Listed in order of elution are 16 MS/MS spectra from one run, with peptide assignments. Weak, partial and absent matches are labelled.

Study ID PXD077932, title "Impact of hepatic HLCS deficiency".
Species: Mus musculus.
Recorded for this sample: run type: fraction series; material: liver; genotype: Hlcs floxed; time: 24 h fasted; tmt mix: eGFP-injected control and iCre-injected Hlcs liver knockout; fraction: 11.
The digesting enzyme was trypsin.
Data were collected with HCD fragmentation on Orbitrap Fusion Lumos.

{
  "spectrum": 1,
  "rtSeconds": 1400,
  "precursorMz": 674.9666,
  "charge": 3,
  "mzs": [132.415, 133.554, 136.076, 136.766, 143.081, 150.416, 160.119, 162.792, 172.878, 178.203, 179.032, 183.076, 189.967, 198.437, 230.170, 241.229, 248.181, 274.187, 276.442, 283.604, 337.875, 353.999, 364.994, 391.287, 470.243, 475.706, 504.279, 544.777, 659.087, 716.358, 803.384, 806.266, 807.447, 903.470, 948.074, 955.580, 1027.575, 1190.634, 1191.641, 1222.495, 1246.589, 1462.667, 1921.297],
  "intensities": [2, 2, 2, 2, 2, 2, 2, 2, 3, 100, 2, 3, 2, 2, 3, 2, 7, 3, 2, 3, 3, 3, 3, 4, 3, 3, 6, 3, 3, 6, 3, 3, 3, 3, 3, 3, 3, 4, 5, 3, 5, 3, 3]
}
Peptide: unassigned

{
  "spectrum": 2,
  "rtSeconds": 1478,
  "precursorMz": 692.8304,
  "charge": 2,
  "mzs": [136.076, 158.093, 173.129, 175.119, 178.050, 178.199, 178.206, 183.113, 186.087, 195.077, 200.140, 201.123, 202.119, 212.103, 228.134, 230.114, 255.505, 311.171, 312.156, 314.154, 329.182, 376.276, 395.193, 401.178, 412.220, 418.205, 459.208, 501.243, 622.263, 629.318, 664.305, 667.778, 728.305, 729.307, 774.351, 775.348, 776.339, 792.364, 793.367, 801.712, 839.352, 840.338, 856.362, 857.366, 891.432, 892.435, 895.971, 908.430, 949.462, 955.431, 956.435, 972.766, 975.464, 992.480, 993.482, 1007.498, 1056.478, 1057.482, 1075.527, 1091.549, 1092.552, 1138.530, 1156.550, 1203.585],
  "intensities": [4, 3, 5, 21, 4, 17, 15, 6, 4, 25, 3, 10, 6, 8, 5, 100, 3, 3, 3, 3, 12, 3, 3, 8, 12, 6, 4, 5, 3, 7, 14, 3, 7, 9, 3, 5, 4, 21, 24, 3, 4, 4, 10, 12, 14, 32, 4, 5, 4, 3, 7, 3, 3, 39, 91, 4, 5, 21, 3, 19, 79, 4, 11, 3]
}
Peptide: no reliable match

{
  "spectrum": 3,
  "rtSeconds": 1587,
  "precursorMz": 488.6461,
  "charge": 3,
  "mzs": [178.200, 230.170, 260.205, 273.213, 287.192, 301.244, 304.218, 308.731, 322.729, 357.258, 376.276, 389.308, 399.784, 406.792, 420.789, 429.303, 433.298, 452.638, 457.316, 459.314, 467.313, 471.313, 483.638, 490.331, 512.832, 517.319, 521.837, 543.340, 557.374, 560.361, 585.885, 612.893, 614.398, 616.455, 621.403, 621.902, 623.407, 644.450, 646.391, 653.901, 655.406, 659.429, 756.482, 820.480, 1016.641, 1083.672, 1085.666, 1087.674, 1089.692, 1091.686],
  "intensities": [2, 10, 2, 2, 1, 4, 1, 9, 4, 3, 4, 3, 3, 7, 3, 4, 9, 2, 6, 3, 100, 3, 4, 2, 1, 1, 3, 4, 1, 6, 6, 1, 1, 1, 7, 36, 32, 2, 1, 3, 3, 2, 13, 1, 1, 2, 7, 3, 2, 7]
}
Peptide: (+229.16)-GK(+229.16)PVTM(+15.99)K(+229.16) (high, 90%)
Fragment ions: 376.28 (y1), 820.48 (y5), 287.19 (b1), 644.45 (b2), 322.73 (b2^2+), 420.79 (b4^2+), 471.31 (b5^2+), 459.31 (y2-CH4SO), 560.36 (y3-CH4SO), 659.43 (y4-CH4SO), 756.48 (y5-CH4SO), 616.46 (a2), 467.31 (p-CH4SO^3+), 230.17 (cleaved tag)

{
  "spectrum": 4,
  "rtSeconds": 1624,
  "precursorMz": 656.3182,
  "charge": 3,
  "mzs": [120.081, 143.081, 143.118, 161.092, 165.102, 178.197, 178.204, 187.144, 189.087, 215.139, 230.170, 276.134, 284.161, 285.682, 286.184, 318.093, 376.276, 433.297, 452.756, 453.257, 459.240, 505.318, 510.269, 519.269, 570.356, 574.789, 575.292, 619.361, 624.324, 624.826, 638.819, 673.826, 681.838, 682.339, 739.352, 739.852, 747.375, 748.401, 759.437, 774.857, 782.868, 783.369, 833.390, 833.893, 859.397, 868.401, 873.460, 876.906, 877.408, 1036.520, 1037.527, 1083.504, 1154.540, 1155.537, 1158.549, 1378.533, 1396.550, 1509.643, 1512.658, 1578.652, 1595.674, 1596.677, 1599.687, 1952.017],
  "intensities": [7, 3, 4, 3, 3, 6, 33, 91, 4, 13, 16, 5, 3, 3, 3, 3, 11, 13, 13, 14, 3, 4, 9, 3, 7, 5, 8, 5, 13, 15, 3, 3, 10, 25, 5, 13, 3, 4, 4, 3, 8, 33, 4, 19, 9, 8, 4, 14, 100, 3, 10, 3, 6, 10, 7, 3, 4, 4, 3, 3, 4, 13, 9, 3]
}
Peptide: no confident match

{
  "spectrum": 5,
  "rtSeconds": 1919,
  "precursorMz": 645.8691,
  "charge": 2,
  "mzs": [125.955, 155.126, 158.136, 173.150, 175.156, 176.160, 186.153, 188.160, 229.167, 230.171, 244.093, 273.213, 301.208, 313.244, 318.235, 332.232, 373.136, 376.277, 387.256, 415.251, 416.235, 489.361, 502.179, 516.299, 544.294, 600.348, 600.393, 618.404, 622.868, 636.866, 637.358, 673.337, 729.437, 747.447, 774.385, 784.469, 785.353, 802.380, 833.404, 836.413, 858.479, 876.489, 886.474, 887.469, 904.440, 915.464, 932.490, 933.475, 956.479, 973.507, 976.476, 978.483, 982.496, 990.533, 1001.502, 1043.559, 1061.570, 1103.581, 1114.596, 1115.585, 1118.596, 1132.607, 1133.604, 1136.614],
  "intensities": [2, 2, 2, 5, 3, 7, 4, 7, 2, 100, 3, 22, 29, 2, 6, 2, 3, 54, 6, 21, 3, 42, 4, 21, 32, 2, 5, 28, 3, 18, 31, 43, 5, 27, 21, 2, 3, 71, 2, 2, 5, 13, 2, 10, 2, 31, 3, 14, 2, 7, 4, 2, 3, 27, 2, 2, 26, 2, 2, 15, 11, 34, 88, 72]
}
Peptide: (+229.16)-ANEEELK(+229.16) (very high, 99%)
Fragment ions: 376.28 (y1), 489.36 (y2), 618.40 (y3), 747.45 (y4), 876.49 (y5), 990.53 (y6), 301.21 (b1), 415.25 (b2), 544.29 (b3), 673.34 (b4), 802.38 (b5), 915.46 (b6), 600.39 (y3-H2O), 729.44 (y4-H2O), 858.48 (y5-H2O), 973.51 (y6-NH3), 785.35 (b5-NH3), 273.21 (a1), 387.26 (a2), 516.30 (a3), 774.39 (a5), 887.47 (a6), 636.87 (p-H2O^2+), 637.36 (p-NH3^2+), 244.09 (int. NE), 373.14 (int. NEE), 502.18 (int. NEEE), 230.17 (cleaved tag)

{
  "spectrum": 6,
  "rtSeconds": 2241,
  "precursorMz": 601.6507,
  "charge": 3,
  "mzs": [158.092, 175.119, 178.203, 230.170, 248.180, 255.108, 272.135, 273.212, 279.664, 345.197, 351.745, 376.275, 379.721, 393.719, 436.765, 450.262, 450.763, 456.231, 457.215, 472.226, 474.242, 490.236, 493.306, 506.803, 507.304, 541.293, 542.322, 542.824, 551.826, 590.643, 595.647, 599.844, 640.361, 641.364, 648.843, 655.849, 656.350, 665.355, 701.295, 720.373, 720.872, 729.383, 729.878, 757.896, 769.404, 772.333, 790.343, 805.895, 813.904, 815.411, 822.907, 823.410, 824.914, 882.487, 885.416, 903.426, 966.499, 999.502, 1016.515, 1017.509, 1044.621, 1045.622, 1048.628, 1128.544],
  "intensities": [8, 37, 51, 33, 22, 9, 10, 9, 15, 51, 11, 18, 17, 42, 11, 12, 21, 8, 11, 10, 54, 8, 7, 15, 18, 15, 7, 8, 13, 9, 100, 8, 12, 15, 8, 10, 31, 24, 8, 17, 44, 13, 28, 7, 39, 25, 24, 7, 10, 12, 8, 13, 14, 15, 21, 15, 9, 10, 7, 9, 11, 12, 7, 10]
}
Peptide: unassigned

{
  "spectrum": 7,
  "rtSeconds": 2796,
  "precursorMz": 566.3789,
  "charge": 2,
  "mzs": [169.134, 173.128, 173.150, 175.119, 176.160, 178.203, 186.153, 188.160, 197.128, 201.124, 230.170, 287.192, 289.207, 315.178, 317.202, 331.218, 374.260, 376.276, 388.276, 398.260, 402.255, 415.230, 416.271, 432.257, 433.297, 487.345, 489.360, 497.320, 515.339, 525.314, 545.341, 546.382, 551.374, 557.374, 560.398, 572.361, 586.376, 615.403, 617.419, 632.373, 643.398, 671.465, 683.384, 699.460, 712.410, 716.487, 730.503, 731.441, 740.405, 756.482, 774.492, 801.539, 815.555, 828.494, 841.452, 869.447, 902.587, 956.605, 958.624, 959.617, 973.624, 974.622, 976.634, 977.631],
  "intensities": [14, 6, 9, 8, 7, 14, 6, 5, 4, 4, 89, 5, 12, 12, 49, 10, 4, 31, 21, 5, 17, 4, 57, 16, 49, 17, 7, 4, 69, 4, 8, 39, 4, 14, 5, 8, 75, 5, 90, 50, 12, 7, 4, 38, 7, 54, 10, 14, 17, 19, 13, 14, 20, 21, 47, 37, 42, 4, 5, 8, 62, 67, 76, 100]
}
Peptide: (+229.16)-SVVALGK(+229.16) (high, 90%)
Fragment ions: 376.28 (y1), 433.30 (y2), 546.38 (y3), 617.42 (y4), 716.49 (y5), 815.56 (y6), 317.20 (b1), 416.27 (b2), 515.34 (b3), 586.38 (b4), 699.46 (b5), 756.48 (b6), 398.26 (b2-H2O), 289.21 (a1), 388.28 (a2), 487.35 (a3), 671.47 (a5), 557.37 (p-H2O^2+), 230.17 (cleaved tag)

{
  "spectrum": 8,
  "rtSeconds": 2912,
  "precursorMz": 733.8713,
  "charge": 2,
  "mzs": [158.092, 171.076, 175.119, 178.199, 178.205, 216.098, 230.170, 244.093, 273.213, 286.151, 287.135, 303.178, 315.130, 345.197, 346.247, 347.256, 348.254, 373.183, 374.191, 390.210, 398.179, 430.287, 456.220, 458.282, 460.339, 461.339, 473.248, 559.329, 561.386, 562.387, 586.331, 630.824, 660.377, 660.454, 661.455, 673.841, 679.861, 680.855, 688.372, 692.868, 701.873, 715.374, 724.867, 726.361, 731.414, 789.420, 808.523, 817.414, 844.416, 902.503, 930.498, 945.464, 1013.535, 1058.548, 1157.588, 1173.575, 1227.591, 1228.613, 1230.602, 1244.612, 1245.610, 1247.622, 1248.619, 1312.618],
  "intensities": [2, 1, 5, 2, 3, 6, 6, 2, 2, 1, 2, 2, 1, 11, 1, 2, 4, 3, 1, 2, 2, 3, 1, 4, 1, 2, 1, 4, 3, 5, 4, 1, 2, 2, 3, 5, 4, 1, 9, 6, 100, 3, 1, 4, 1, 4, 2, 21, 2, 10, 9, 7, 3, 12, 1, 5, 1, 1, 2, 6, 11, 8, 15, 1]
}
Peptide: (+229.16)-DITEEIM(+15.99)SGAR (very high, 99%)
Fragment ions: 175.12 (y1), 303.18 (y3), 390.21 (y4), 345.20 (b1), 458.28 (b2), 559.33 (b3), 688.37 (b4), 817.41 (b5), 930.50 (b6), 158.09 (y1-NH3), 286.15 (y3-NH3), 373.18 (y4-NH3), 473.25 (y5-CH4SO), 586.33 (y6-CH4SO), 715.37 (y7-CH4SO), 844.42 (y8-CH4SO), 945.46 (y9-CH4SO), 1058.55 (y10-CH4SO), 1013.54 (b7-CH4SO), 1157.59 (b9-CH4SO), 430.29 (a2), 660.38 (a4), 789.42 (a5), 902.50 (a6), 701.87 (p-CH4SO^2+), 724.87 (p-H2O^2+), 216.10 (int. SGA), 230.17 (cleaved tag)

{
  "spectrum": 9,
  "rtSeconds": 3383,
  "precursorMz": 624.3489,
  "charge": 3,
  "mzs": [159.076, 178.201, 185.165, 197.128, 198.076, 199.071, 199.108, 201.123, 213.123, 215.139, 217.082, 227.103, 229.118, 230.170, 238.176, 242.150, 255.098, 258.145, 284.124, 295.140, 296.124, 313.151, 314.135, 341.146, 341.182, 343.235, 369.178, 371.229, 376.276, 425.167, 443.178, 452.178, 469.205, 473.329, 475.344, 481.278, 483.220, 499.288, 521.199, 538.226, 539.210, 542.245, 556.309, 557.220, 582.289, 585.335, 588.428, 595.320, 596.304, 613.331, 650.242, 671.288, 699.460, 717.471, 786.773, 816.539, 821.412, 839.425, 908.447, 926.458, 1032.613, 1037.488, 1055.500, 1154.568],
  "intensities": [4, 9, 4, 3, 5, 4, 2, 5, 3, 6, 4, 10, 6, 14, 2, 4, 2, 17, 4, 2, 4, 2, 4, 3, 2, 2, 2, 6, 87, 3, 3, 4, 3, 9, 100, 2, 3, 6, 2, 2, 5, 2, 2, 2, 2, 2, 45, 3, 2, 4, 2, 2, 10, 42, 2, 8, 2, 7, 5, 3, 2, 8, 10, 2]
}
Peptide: not identified

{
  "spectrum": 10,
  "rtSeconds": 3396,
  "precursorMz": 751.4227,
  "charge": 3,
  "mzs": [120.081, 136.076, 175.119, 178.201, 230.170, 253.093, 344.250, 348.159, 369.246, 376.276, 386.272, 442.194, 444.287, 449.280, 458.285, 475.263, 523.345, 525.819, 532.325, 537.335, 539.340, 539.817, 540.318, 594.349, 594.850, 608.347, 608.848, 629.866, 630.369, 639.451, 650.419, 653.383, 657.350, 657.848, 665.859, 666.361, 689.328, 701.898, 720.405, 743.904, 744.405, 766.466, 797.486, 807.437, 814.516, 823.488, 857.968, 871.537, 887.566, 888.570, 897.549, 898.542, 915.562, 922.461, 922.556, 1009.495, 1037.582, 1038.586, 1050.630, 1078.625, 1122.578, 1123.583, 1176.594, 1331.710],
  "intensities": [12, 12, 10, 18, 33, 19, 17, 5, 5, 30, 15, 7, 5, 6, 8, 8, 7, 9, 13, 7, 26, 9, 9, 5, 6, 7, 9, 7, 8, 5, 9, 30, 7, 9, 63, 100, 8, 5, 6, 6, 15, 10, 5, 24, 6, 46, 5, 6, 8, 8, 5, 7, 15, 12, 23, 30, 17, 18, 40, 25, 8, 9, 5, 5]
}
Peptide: (+229.16)-RPAIFTYHDVGLNYK(+229.16) (very high, 99%)
Fragment ions: 376.28 (y1), 539.34 (y2), 653.38 (y3), 766.47 (y4), 823.49 (y5), 922.56 (y6), 1037.58 (y7), 386.27 (b1), 814.52 (b5), 915.56 (b6), 458.29 (b6^2+), 1078.63 (b7), 539.82 (b7^2+), 608.35 (b8^2+), 665.86 (b9^2+), 743.90 (b11^2+), 537.34 (b3-NH3), 650.42 (b4-NH3), 797.49 (b5-NH3), 897.55 (b6-H2O), 898.54 (b6-NH3), 449.28 (b6-H2O^2+), 657.35 (b9-NH3^2+), 887.57 (a6), 1050.63 (a7), 253.09 (int. HD), 120.08 (imm. F), 136.08 (imm. Y), 230.17 (cleaved tag), 540.32 (b7^2+ iso1), 608.85 (b8^2+ iso1), 657.85 (b9-NH3^2+ iso1), 666.36 (b9^2+ iso1), 888.57 (a6 iso1), 1038.59 (y7 iso1)

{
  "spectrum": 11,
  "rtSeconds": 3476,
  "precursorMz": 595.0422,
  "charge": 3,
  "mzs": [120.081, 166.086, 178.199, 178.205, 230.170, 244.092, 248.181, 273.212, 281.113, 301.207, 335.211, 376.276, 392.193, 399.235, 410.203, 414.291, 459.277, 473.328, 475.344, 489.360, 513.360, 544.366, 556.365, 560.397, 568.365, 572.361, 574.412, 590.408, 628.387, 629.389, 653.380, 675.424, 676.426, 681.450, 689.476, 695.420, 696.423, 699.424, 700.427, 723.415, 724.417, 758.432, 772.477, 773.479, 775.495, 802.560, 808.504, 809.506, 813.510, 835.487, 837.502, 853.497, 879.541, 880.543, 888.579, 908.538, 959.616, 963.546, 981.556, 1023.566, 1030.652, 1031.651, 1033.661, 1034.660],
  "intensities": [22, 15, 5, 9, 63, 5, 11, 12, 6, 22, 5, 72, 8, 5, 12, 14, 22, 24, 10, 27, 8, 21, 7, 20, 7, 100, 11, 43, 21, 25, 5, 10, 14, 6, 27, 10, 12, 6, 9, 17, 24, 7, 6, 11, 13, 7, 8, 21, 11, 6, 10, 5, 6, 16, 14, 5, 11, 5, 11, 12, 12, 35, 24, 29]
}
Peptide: (+229.16)-ATGLPPSQIVTIK(+229.16) (very high, 99%)
Fragment ions: 376.28 (y1), 489.36 (y2), 590.41 (y3), 689.48 (y4), 802.56 (y5), 301.21 (b1), 459.28 (b3), 572.36 (b4), 853.50 (b7), 981.56 (b8), 835.49 (b7-H2O), 963.55 (b8-H2O), 273.21 (a1), 544.37 (a4), 410.20 (int. PPSQ), 230.17 (cleaved tag)

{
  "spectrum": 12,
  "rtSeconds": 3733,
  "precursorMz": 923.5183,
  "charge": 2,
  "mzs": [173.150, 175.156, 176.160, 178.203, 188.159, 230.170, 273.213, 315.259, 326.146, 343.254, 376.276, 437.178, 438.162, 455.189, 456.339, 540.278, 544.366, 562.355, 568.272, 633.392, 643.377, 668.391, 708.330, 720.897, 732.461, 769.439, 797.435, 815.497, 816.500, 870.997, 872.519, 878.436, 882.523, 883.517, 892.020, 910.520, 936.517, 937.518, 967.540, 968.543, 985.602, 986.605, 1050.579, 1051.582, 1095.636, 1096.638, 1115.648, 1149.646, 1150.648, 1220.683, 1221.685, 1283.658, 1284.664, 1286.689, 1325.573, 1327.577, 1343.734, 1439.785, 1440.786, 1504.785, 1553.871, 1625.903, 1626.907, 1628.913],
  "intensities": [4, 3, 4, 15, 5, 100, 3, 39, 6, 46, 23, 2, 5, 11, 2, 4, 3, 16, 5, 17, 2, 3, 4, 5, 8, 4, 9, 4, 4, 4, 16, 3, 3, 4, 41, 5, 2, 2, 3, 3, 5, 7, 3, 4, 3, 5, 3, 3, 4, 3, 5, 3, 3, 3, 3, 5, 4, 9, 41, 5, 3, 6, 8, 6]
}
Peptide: (+229.16)-LPGGNEIGM(+15.99)VAWK(+229.16) (very high, 99%)
Fragment ions: 376.28 (y1), 562.36 (y2), 633.39 (y3), 732.46 (y4), 936.52 (y6), 343.25 (b1), 668.39 (b5), 797.44 (b6), 910.52 (b7), 967.54 (b8), 815.50 (y5-CH4SO), 872.52 (y6-CH4SO), 985.60 (y7-CH4SO), 1439.79 (y12-CH4SO), 1050.58 (b9-CH4SO), 1149.65 (b10-CH4SO), 1220.68 (b11-CH4SO), 315.26 (a1), 769.44 (a6), 882.52 (a7), 326.15 (int. PGGN), 455.19 (int. PGGNE), 568.27 (int. PGGNEI), 230.17 (cleaved tag), 937.52 (y6 iso1), 968.54 (b8 iso1), 1051.58 (b9-CH4SO iso1), 1150.65 (b10-CH4SO iso1)

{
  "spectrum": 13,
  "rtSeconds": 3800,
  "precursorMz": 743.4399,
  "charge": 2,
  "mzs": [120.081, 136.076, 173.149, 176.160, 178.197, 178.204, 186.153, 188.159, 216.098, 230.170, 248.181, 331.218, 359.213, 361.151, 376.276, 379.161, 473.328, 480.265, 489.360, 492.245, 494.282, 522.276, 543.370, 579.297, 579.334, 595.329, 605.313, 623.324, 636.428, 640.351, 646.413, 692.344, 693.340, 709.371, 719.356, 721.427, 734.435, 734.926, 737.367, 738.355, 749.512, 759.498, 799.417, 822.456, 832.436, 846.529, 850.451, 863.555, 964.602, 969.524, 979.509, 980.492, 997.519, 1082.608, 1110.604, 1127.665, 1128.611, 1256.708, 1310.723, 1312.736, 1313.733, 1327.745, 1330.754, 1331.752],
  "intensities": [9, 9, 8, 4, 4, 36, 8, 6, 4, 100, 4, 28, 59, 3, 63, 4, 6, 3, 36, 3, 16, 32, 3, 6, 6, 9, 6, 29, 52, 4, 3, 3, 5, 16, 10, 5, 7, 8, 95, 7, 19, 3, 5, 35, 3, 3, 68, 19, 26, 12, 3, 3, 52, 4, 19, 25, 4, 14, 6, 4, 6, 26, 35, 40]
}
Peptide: (+229.16)-EYTNIFLK(+229.16) (very high, 99%)
Fragment ions: 376.28 (y1), 489.36 (y2), 636.43 (y3), 749.51 (y4), 863.56 (y5), 964.60 (y6), 1127.67 (y7), 359.21 (b1), 522.28 (b2), 623.32 (b3), 737.37 (b4), 850.45 (b5), 997.52 (b6), 1110.60 (b7), 846.53 (y5-NH3), 605.31 (b3-H2O), 719.36 (b4-H2O), 832.44 (b5-H2O), 979.51 (b6-H2O), 980.49 (b6-NH3), 331.22 (a1), 494.28 (a2), 595.33 (a3), 709.37 (a4), 822.46 (a5), 969.52 (a6), 1082.61 (a7), 734.44 (p-H2O^2+), 734.93 (p-NH3^2+), 216.10 (int. TN), 361.15 (int. YTN-H2O), 379.16 (int. YTN), 492.25 (int. YTNI), 120.08 (imm. F), 136.08 (imm. Y), 230.17 (cleaved tag)

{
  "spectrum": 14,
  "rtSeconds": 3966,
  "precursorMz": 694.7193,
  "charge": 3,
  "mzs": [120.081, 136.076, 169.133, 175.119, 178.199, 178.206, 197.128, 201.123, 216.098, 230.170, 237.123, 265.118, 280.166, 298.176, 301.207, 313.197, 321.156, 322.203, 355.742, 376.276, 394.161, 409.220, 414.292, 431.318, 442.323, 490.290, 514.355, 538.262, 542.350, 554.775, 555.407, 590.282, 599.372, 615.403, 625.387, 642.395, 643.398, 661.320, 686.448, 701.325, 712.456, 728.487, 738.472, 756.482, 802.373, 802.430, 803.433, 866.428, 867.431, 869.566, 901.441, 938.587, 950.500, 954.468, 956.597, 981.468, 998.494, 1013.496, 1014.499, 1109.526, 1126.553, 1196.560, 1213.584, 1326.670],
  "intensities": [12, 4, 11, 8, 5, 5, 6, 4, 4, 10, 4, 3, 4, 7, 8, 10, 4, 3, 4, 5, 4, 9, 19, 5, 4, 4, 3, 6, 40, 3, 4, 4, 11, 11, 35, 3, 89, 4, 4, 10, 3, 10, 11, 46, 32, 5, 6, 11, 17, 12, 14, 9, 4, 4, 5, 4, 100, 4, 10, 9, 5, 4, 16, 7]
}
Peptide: (+229.16)-ALQTILSQPVTYEAYR (very high, 99%)
Fragment ions: 175.12 (y1), 409.22 (y3), 538.26 (y4), 701.33 (y5), 802.37 (y6), 901.44 (y7), 998.49 (y8), 1126.55 (y9), 1213.58 (y10), 1326.67 (y11), 301.21 (b1), 414.29 (b2), 542.35 (b3), 643.40 (b4), 756.48 (b5), 869.57 (b6), 956.60 (b7), 321.16 (y2-NH3), 981.47 (y8-NH3), 1109.53 (y9-NH3), 554.78 (y9-H2O^2+), 1196.56 (y10-NH3), 625.39 (b4-H2O), 738.47 (b5-H2O), 938.59 (b7-H2O), 514.36 (a3), 615.40 (a4), 728.49 (a5), 169.13 (int. PV-CO), 197.13 (int. PV), 201.12 (int. LS), 216.10 (int. SQ), 237.12 (int. TY-CO), 265.12 (int. TY), 280.17 (int. PVT-H2O), 298.18 (int. PVT), 394.16 (int. TYE), 590.28 (int. PVTYE), 661.32 (int. PVTYEA), 136.08 (imm. Y), 230.17 (cleaved tag)

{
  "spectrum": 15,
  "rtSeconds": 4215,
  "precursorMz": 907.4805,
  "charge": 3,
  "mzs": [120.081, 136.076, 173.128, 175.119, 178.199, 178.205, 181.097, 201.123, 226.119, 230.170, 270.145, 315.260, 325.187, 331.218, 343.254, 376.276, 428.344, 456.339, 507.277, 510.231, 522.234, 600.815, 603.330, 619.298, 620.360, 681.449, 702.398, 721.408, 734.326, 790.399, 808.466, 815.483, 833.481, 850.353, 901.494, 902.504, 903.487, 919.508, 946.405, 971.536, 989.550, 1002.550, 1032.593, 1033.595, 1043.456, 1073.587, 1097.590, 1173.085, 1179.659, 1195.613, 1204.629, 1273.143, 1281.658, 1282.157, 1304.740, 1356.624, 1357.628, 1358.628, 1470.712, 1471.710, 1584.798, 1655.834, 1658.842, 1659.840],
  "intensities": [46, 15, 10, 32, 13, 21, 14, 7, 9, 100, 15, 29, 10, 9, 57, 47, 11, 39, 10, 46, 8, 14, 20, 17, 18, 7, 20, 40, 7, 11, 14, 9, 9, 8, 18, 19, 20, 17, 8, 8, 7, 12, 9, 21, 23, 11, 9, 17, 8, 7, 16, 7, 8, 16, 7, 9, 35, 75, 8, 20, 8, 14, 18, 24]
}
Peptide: (+229.16)-TASNVISSIVFGDRFNYEDK(+229.16) (high, 90%)
Fragment ions: 376.28 (y1), 600.82 (y7^2+), 1195.61 (y19^2+), 331.22 (b1), 603.33 (b4), 702.40 (b5), 815.48 (b6), 989.55 (b8), 1173.09 (b19^2+), 971.54 (b8-H2O), 903.49 (b15-H2O^2+), 120.08 (imm. F), 136.08 (imm. Y), 230.17 (cleaved tag)

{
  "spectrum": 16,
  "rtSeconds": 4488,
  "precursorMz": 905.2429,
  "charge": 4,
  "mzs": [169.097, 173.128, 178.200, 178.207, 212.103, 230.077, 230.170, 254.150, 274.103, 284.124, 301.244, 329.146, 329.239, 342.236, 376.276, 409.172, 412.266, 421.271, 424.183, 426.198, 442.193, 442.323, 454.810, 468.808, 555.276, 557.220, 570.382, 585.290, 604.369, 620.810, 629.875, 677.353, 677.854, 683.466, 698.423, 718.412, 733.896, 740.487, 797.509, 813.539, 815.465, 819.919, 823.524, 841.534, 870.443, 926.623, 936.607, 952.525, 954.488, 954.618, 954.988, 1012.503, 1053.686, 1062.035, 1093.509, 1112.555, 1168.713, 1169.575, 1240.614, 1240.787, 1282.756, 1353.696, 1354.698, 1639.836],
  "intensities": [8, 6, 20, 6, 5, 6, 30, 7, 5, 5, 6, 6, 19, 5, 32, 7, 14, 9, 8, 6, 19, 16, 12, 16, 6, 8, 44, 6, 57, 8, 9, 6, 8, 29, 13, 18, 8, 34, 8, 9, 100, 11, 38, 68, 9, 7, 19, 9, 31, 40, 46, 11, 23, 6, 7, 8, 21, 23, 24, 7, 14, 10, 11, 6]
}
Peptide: (+229.16)-VIQLGTLVDNLTVDPATGDILAGC(+57.02)HPNPMK(+229.16) (very high, 99%)
Fragment ions: 376.28 (y1), 604.37 (y3), 718.41 (y4), 815.47 (y5), 952.53 (y6), 1112.56 (y7), 1169.58 (y8), 585.29 (y8^2+), 1240.61 (y9), 620.81 (y9^2+), 1353.70 (y10), 677.35 (y10^2+), 733.90 (y11^2+), 819.92 (y13^2+), 870.44 (y14^2+), 954.49 (y16^2+), 329.24 (b1), 442.32 (b2), 570.38 (b3), 683.47 (b4), 740.49 (b5), 841.53 (b6), 954.62 (b7), 1053.69 (b8), 1168.71 (b9), 1282.76 (b10), 823.52 (b6-H2O), 936.61 (b7-H2O), 301.24 (a1), 813.54 (a6), 926.62 (a7), 169.10 (int. PA), 212.10 (int. PN), 230.08 (int. DN), 274.10 (int. TGD), 284.12 (int. DPA), 329.15 (int. VDN), 442.19 (int. PATGD), 555.28 (int. PATGDI), 230.17 (cleaved tag), 677.85 (y10^2+ iso1), 954.99 (y16^2+ iso1), 1354.70 (y10 iso1)